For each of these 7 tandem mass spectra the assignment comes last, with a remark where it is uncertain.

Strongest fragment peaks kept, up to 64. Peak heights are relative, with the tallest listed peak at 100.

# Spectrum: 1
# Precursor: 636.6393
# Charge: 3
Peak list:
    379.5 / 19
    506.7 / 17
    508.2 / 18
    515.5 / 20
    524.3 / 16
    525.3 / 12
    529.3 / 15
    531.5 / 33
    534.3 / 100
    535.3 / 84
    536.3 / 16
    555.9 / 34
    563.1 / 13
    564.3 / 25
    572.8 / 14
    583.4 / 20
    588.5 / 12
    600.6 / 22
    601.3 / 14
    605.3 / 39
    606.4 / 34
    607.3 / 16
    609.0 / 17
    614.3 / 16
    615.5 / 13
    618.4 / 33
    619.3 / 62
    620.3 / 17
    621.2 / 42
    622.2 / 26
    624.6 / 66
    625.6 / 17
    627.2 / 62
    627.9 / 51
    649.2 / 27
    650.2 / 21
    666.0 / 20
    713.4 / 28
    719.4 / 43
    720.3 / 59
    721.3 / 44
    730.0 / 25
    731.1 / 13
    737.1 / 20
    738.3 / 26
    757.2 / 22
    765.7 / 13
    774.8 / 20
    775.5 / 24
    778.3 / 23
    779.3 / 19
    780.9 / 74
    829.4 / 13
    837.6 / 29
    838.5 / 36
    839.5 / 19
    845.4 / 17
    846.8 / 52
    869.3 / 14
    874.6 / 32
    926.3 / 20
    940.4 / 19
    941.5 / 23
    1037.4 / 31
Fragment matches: 649.2 -> y6, 778.3 -> y7 +E, 531.5 -> y10 2+ +PSV, 588.5 -> y11 2+ +N, 738.3 -> y13 2+ +WN, 846.8 -> y15 2+ +DT, 845.4 -> b7, 515.5 -> b9 2+ +PS, 765.7 -> b14 2+, 555.9 -> b10-H2O 2+
Proposed peptide: TIDTWNNPSVENSATEK picked at isotope +2 (likely, 65%)

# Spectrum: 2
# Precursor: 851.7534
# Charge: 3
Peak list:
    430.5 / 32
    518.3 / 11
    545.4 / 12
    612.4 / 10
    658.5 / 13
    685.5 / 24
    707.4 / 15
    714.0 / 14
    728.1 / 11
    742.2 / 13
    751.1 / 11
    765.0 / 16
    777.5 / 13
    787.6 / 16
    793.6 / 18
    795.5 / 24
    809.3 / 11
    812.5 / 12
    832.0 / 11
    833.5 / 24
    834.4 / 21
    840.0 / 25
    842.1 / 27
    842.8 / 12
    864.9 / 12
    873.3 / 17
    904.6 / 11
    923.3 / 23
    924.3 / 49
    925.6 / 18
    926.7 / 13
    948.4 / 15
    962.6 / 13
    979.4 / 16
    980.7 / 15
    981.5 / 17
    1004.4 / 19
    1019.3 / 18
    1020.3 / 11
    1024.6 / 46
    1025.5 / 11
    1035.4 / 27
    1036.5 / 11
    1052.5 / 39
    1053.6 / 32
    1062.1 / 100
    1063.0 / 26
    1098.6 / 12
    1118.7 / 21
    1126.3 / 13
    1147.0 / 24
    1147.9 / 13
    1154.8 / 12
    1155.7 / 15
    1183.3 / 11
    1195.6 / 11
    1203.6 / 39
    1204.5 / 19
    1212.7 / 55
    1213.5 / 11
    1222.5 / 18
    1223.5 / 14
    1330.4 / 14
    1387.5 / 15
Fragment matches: 430.5 -> y4, 545.4 -> y5 +D, 658.5 -> y6 +I, 795.5 -> y7 +H, 924.3 -> y8 +E, 1052.5 -> y9 +Q, 1222.5 -> y11 +GI, 714.0 -> y13 2+ +GF, 787.6 -> y14 2+ +F, 873.3 -> y16 2+ +GN, 1024.6 -> y19 2+ +SDT, 1212.7 -> y22 2+ +DNF, 707.4 -> b6, 979.4 -> b9 +TGN, 1126.3 -> b10 +F, 1183.3 -> b11 +G, 1330.4 -> b12 +F, 1387.5 -> b13 +G, 751.1 -> b14 2+ +I, 1004.4 -> b18 2+, 1062.1 -> b19 2+ +D, 1118.7 -> b20 2+ +L, 1147.0 -> b21 2+ +G, 1203.6 -> b22 2+ +I, 685.5 -> y12 2+ or b13-H2O 2+, 1053.6 -> y9 isotope, 1223.5 -> y11 isotope
Proposed peptide: KDNFSDTGNFGFGIQEHIDLGIK picked at isotope +1 (very likely, 90%)

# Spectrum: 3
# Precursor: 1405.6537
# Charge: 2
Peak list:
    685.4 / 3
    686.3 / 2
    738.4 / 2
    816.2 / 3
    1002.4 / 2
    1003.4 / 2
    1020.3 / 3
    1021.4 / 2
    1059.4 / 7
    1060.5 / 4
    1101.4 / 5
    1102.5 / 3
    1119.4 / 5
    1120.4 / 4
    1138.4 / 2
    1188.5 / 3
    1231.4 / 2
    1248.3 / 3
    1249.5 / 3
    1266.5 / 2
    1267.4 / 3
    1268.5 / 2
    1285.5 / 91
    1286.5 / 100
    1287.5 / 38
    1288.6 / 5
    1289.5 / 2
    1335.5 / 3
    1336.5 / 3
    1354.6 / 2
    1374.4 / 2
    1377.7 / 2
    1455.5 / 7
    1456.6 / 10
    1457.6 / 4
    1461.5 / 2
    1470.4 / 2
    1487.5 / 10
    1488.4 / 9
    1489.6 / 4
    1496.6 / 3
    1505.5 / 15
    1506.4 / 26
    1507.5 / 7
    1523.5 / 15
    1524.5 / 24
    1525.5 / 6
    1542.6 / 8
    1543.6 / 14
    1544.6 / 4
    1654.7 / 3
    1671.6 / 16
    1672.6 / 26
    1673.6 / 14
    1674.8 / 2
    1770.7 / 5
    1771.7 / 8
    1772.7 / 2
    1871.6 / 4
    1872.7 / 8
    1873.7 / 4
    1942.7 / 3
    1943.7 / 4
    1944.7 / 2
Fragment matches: 685.4 -> y7, 816.2 -> y8 +M, 1002.4 -> y9 +W, 1059.4 -> y10 +G, 1188.5 -> y11 +E, 1285.5 -> y12 +P, 1455.5 -> y14 +GI, 1542.6 -> y15 +S, 1671.6 -> y16 +E, 1770.7 -> y17 +V, 1942.7 -> y19 +AT, 1523.5 -> b16, 1267.4 -> y12-H2O, 1524.5 -> y15-H2O, 1654.7 -> y16-NH3, 1020.3 -> b11-H2O, 1119.4 -> b12-H2O, 1248.3 -> b13-H2O, 1335.5 -> b14-H2O, 1505.5 -> b16-H2O, 1021.4 -> b11-H2O isotope, 1060.5 -> y10 isotope, 1120.4 -> b12-H2O isotope, 1249.5 -> b13-H2O isotope, 1336.5 -> b14-H2O isotope
Proposed peptide: FSEDAATGSATVESGIPEGWMGLDVGPK picked at isotope +2 (very likely, 90%)

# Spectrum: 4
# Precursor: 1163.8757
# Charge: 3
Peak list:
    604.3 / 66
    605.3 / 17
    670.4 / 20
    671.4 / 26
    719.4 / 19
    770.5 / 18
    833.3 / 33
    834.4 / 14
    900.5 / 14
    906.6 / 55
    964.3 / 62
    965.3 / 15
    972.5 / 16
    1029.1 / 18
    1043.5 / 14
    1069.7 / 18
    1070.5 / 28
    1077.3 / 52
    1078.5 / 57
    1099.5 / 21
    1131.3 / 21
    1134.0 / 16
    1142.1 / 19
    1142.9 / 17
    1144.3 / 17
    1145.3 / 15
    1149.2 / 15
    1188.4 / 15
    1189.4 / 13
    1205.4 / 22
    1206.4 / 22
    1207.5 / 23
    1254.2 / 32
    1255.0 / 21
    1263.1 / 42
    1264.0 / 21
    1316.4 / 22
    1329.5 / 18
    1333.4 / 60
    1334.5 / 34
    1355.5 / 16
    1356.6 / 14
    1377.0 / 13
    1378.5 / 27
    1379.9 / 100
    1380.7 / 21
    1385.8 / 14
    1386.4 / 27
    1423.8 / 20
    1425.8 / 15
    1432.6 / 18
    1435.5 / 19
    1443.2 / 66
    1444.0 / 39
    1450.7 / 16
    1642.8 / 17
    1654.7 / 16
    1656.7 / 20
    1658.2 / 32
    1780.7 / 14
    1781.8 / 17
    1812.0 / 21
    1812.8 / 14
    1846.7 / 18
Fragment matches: 604.3 -> y5, 719.4 -> y6 +D, 833.3 -> y7 +N, 964.3 -> y8 +M, 1077.3 -> y9 +L, 1205.4 -> y10 +Q, 1333.4 -> y11 +Q, 1432.6 -> y12 +V, 1642.8 -> y14 +PL, 1131.3 -> y19 2+, 1099.5 -> b9, 1355.5 -> b11 +QQ, 1846.7 -> b15, 972.5 -> b16 2+ +P, 1029.1 -> b17 2+ +L, 1078.5 -> b18 2+ +V, 1263.1 -> b21 2+ +QQL, 1385.8 -> b23 2+ +MN, 1443.2 -> b24 2+ +D, 1658.2 -> b28 2+, 1188.4 -> y10-NH3, 1316.4 -> y11-NH3, 1254.2 -> b21-H2O 2+, 605.3 -> y5 isotope, 834.4 -> y7 isotope, 965.3 -> y8 isotope, 1189.4 -> y10-NH3 isotope, 1334.5 -> y11 isotope, 1356.6 -> b11 isotope
Proposed peptide: EMLRNPNMLQQMMDNPLVQQLMNDPSNMR picked at isotope +1 (very likely, 90%)

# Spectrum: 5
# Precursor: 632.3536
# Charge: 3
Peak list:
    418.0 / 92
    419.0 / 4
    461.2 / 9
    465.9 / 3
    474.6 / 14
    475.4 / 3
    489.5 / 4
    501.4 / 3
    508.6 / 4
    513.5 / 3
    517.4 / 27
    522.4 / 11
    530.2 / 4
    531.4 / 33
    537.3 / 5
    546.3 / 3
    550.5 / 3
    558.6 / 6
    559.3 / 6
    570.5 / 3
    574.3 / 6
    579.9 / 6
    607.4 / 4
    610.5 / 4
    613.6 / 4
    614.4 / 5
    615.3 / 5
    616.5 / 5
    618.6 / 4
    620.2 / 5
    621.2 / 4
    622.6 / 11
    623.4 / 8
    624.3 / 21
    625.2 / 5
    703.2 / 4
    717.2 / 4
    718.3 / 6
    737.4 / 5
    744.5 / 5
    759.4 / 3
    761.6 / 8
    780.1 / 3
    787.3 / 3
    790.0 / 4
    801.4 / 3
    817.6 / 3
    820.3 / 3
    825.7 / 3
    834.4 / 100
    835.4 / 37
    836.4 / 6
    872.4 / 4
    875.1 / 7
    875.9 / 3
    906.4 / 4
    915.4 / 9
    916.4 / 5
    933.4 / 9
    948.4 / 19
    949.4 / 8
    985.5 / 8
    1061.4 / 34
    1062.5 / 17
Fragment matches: 461.2 -> y4, 624.3 -> y5 +Y, 737.4 -> y6 +I, 834.4 -> y7 +P, 418.0 -> y7 2+, 801.4 -> b7, 948.4 -> b8 +F, 1061.4 -> b9 +L, 531.4 -> b9 2+, 761.6 -> b13 2+, 522.4 -> b9-H2O 2+, 474.6 -> b8 2+ or y8 2+, 625.2 -> y5 isotope, 835.4 -> y7 isotope, 949.4 -> b8 isotope, 1062.5 -> b9 isotope
Proposed peptide: KTISLEEFLPIYSQVK (near certain, 99%)

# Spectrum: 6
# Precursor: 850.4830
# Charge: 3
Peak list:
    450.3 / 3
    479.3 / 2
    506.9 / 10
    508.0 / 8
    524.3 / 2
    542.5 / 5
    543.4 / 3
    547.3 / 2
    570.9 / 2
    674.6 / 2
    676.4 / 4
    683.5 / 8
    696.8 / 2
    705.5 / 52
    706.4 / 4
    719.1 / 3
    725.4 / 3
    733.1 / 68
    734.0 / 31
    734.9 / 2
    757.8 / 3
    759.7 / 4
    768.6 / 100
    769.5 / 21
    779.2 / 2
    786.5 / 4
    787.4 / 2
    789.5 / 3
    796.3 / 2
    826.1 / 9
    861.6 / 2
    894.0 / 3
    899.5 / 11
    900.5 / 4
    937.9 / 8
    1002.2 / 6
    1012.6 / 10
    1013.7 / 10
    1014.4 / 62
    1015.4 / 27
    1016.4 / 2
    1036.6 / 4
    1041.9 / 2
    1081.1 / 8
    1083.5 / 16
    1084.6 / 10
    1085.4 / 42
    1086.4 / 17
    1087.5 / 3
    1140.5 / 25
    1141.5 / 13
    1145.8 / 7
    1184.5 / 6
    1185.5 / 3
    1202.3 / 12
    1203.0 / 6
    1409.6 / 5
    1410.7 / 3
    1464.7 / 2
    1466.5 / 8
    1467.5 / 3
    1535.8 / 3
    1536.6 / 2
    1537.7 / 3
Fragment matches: none made
Proposed peptide: unassigned

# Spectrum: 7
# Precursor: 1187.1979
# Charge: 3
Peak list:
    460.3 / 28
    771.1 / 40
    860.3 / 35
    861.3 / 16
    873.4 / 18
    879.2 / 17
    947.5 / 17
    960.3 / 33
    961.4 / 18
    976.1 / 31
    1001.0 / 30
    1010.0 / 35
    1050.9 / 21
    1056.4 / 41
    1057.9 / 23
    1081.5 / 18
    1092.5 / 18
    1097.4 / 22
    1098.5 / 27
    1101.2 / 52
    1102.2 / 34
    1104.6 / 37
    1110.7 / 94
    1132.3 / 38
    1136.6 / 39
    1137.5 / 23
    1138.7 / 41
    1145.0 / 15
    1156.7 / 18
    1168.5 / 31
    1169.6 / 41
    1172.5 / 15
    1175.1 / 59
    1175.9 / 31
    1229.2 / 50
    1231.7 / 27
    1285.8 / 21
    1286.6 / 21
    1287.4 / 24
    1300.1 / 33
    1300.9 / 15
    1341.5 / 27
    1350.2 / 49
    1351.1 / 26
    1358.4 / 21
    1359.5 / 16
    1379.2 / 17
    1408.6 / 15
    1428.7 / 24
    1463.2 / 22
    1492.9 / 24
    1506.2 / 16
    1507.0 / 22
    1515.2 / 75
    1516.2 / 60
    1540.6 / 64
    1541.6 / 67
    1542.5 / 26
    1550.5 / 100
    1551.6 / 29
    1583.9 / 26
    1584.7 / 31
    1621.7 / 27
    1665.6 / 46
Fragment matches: 460.3 -> y5, 873.4 -> y9, 960.3 -> y10 +S, 1097.4 -> y11 +H, 1168.5 -> y12 +A, 1540.6 -> y15 +PFQ, 879.2 -> y17 2+ +SE, 947.5 -> y18 2+ +H, 976.1 -> y19 2+ +G, 1101.2 -> y21 2+ +SY, 1136.6 -> y22 2+ +A, 1229.2 -> y24 2+ +GQ, 1285.8 -> y25 2+ +L, 1350.2 -> y26 2+ +E, 1515.2 -> y29 2+ +SQD, 1583.9 -> y30 2+ +H, 1056.4 -> y30 3+, 1110.7 -> y31 3+ +Y, 860.3 -> b7, 1287.4 -> b11, 1358.4 -> b12 +A, 1010.0 -> b18 2+, 1132.3 -> b20 2+ +PF, 1231.7 -> b22 2+ +QA, 1300.1 -> b23 2+ +H, 1379.2 -> b25 2+ +SA, 1428.7 -> b26 2+ +V, 1492.9 -> b27 2+ +Q, 1550.5 -> b28 2+ +D, 1621.7 -> b30 2+ +AA, 1506.2 -> y29-H2O 2+, 1001.0 -> b18-H2O 2+, 1665.6 -> b15 or y31 2+, 861.3 -> b7 isotope, 961.4 -> y10 isotope, 1359.5 -> b12 isotope
Proposed peptide: TQYHSQDELGQASYGHSEPFQAHSAVQDAAGNK picked at isotope +1 (very likely, 90%)

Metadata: The sample derives from Bemisia tabaci. Conditions of this sample: material: whole adult insects; medium: cotton seedlings. Cleaved with trypsin. Tandem mass spectra were obtained on LTQ Orbitrap Velos. Expect fragment mass errors of up to 0.5 m/z.